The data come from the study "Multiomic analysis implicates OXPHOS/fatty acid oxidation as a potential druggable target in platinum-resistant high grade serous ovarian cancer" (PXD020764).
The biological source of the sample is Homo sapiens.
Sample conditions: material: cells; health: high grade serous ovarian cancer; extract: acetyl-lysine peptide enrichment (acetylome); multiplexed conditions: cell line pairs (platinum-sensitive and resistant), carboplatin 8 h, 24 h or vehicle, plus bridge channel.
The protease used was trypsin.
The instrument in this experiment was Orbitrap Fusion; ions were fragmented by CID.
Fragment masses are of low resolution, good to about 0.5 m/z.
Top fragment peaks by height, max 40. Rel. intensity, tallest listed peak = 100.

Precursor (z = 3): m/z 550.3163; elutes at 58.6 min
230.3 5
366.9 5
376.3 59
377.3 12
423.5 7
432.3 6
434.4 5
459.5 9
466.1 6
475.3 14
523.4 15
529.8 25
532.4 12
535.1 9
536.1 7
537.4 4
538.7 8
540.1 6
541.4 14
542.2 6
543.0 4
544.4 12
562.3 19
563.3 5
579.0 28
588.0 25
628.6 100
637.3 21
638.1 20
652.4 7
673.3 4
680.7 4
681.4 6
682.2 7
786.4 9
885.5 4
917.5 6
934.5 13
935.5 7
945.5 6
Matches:
#1 [TMT6plex]-DQEALMK[Acetyl]SVK[TMT6plex]	99%
Modifications: a TMT 6/10/11-plex tag on the N-terminus, acetylation on K7 and a TMT 6/10/11-plex tag on K10; Elemental formula: C66[13C]8H127N15[15N]2O22S; Monoisotopic mass: 1647.9271 Da; Explained intensity: 60%; Cleavages seen: 6 of 9; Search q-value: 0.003; Source protein: Myb-binding protein 1A (MYBBP1A, Q9BQG0); Location: 152-161; Neutral mass: 1647.927 Da; Residues the ladder does not order: D1-A4
Peak labels:
376.3  y1 +K[TMT6plex]
475.3  y2 +V
562.3  y3 +S
366.9  y4++ +K[Acetyl]
432.3  y5++ +M
673.3  b4
786.4  b5 +L
917.5  b6 +M
459.5  b6++
588.0  b8++ +K[Acetyl]S
637.3  b9++ +V
579.0  b8-H2O++
628.6  b9-H2O++
377.3  y1 isotope
563.3  y3 isotope